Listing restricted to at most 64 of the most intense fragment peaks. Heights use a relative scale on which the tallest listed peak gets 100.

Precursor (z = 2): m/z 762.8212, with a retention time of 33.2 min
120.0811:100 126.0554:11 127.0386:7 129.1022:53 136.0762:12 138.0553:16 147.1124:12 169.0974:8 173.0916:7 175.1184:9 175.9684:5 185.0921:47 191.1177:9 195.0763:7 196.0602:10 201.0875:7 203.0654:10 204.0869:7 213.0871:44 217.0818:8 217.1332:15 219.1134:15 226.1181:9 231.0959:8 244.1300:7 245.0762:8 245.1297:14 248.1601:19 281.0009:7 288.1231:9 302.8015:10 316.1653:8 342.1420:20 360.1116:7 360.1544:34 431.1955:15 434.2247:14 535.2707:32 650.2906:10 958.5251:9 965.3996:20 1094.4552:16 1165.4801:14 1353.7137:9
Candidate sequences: {"DPFAEADEDTGETK": "very high"}
Modified residues: none
Explained intensity: 77%
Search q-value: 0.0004
Measured neutral mass: 1523.628 Da
Cleavage: one end was not made by the enzyme
Residues whose order the peaks leave open: D1-P2, A6-E8, G11-E12
What each peak is: 147.1124: y1; 248.1601: y2; 434.2247: y4; 535.2707: y5; 650.2906: y6; 965.3996: y9; 1094.4552: y10; 1165.4801: y11; 213.0871: b2; 360.1544: b3; 431.1955: b4; 129.1022: y1-18; 195.0763: b2-18; 342.1420: b3-18; 185.0921: a2; 173.0916: int. AE-28; 191.1177: int. FA-28; 201.0875: int. AE; 217.0818: int. DT; 217.1332: int. PF-28; 219.1134: int. FA; 231.0959: int. ET; 245.0762: int. DE; 245.1297: int. PF; 316.1653: int. PFA; 120.0811: immonium F

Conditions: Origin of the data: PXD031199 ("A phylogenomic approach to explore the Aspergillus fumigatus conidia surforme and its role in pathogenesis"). Sample conditions: material: conidial surface peptides (trypsin shaving); medium: potato dextrose agar. Peptides were produced with trypsin as the protease. Spectrometer: Q Exactive HF.